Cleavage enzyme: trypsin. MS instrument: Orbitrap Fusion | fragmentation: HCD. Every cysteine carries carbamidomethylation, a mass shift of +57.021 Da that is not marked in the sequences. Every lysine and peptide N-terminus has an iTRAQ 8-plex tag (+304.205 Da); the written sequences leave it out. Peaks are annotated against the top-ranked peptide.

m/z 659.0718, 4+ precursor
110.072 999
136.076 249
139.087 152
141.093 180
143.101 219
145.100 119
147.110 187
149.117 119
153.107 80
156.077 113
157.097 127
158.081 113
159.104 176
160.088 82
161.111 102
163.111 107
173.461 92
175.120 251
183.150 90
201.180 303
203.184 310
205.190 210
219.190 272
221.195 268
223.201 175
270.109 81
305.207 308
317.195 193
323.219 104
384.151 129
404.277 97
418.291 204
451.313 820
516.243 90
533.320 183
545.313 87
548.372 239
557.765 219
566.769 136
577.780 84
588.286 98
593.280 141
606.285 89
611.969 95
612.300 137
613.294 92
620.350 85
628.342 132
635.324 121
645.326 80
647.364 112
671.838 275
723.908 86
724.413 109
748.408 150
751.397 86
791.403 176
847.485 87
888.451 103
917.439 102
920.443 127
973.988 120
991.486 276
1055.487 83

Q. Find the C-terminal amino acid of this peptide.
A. Arginine, R.

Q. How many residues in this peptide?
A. Residue count: 20.

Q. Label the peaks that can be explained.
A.
  175.12 y1
  317.20 y3
  545.31 y5
  1055.49 y9
  577.78 y10(2+)
  418.29 b1
  533.32 b2
  647.36 b3
  516.24 b6(2+)
  566.77 b7(2+)
  671.84 b9(2+)
  628.34 y6-CH4SO
  791.40 y7-CH4SO
  920.44 y8-CH4SO
  991.49 y9-CH4SO
  557.77 b7-H2O(2+)
  606.29 b8-H2O(2+)
  110.07 imm. H
  136.08 imm. Y

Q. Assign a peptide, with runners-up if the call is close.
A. LDNCHSTPLHVAEYM[Oxidation]LDAAR
Chance of being right: 0.99

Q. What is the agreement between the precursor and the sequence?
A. A theoretical m/z of 659.0743 puts the error at -3.8 ppm.